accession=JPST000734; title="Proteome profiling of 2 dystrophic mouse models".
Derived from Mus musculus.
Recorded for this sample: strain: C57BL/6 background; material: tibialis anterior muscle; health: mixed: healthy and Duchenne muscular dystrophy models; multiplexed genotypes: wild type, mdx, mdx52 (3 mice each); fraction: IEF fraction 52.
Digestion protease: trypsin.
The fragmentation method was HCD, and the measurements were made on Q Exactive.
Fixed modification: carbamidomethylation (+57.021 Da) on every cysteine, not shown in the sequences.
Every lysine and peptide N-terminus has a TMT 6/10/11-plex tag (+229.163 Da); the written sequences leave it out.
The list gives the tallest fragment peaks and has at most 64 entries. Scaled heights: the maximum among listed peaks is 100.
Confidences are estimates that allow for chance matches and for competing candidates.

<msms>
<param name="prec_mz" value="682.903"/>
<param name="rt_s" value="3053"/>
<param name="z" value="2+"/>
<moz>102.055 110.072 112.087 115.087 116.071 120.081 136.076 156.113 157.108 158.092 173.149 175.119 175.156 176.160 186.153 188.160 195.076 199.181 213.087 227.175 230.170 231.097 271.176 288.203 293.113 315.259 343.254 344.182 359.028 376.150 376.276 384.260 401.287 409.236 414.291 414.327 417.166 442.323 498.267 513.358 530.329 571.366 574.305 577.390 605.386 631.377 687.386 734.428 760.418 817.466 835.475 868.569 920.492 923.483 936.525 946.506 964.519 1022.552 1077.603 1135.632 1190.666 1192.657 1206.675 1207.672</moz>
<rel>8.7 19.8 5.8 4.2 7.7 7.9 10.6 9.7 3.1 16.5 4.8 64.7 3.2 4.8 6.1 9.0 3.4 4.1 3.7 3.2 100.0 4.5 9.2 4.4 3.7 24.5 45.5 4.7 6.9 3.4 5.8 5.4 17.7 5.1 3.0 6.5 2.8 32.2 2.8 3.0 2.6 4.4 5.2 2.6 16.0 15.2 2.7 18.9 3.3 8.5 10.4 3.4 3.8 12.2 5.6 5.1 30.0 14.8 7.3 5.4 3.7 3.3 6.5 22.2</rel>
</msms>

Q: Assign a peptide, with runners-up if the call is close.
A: LVYETELLR
Match confidence: 99%

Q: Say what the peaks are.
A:
m/z 175.119: y1
m/z 288.203: y2
m/z 401.287: y3
m/z 530.329: y4
m/z 631.377: y5
m/z 760.418: y6
m/z 923.483: y7
m/z 1022.552: y8
m/z 343.254: b1
m/z 442.323: b2
m/z 605.386: b3
m/z 734.428: b4
m/z 835.475: b5
m/z 964.519: b6
m/z 1077.603: b7
m/z 157.108: y1-H2O
m/z 158.092: y1-NH3
m/z 271.176: y2-NH3
m/z 384.260: y3-NH3
m/z 817.466: b5-H2O
m/z 946.506: b6-H2O
m/z 315.259: a1
m/z 414.327: a2
m/z 577.390: a3
m/z 936.525: a6
m/z 199.181: int. LL-CO
m/z 213.087: int. ET-H2O
m/z 227.175: int. LL
m/z 231.097: int. ET
m/z 293.113: int. YE
m/z 344.182: int. TEL
m/z 102.055: E immonium
m/z 112.087: R-NH3 immonium
m/z 136.076: Y immonium
m/z 230.170: intact tag

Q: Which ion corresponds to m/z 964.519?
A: At m/z 964.519 the ion is b6, which denotes the first 6 residues (LVYETE), charge 1+.

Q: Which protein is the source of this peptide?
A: Golgb1 protein (Golgb1, B2RWW2), residues 3002 to 3010.